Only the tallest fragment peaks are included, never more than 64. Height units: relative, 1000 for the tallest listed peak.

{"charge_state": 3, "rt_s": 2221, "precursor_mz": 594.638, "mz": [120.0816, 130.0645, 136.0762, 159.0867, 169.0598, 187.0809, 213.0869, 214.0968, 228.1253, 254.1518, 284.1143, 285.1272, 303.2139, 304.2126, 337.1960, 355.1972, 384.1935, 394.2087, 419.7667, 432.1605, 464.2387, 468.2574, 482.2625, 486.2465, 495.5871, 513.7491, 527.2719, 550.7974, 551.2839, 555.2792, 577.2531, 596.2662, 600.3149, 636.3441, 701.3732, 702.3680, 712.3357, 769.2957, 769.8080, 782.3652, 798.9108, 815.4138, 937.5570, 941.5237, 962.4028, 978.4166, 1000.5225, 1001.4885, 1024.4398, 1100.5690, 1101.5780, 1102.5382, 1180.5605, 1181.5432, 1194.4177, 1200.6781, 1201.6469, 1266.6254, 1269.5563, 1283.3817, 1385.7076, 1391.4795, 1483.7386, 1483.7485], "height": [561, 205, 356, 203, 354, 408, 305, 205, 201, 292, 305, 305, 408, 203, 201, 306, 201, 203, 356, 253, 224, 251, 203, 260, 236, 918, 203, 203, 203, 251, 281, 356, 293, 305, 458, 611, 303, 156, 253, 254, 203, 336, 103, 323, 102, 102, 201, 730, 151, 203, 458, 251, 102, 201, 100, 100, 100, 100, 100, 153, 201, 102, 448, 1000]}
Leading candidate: EGLPDAVVWNPWDKR
Conf.: 99%
Molecular formula: C82H120N22O23
Theoretical neutral mass: 1780.8897 Da
Share of listed intensity explained: 17%
Bond coverage: 7 of 14
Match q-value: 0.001
Observed mass: 1780.892 Da
Peak labels:
| m/z | ion |
|---|---|
| 303.2139 | y2 |
| 701.3732 | y5 |
| 815.4138 | y6 |
| 1001.4885 | y7 |
| 1100.5690 | y8 |
| 600.3149 | y9^2+ |
| 1385.7076 | y11 |
| 169.0598 | b2-18 |

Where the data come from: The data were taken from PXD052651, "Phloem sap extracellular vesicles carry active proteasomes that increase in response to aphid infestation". The biological material was derived from Cucumis melo var. momordica. Sample conditions: material: phloem sap extracellular vesicles. The protease here was trypsin. Instrument of acquisition: TripleTOF 5600.